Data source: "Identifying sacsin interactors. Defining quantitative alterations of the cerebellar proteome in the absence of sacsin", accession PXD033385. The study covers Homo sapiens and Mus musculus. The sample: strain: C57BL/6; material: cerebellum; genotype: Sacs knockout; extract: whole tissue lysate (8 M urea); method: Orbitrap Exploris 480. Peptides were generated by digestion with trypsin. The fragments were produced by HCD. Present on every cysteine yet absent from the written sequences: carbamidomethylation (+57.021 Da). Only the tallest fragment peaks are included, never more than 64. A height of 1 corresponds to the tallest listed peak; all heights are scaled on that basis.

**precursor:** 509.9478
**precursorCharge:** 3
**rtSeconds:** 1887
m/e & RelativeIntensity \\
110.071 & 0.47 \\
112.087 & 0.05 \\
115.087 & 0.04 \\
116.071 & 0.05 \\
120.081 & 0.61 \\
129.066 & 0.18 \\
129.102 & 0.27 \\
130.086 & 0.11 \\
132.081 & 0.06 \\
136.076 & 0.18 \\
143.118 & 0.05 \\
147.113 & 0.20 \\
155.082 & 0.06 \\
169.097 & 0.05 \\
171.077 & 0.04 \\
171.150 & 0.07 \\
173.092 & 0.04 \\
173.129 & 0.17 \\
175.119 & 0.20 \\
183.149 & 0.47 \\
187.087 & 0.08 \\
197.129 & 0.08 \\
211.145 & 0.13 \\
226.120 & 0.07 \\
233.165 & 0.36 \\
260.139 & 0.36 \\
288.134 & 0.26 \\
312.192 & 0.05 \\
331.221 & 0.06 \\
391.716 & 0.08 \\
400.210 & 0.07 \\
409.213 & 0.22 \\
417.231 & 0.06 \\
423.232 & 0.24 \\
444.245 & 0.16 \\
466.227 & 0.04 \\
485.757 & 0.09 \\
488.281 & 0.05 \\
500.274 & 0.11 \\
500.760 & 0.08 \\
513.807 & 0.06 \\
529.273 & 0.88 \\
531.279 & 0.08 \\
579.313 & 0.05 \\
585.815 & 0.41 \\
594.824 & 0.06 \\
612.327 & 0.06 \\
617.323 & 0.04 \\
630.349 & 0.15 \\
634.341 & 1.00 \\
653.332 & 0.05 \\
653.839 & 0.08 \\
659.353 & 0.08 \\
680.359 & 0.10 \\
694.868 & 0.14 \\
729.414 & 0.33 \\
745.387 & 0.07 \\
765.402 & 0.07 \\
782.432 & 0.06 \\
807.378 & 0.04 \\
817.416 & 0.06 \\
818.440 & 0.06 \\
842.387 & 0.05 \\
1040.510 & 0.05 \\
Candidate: FLPISSTPQPERR 0.99
Modified residues: none
Chemical formula: C68H110N20O20
Error: +0.7 ppm
Residues whose order the peaks leave open: F1-L2, S6-T7, P8-E11
Assignments: 634.34 = y11++, 529.27 = y9++, 120.08 = immonium F, 585.82 = y10++, 233.17 = a2, 423.23 = y11+++, 175.12 = y1, 485.76 = y8++, 391.72 = y6++, 765.40 = y6-NH3, 782.43 = y6, 331.22 = y2, 1040.51 = y9-NH3, 112.09 = immonium R-NH3
Probable second peptide in the scan: SLHTLFGDK [z=2] - 147.11 = y1, 466.23 = y4, 579.31 = y5, 680.36 = y6, 817.42 = y7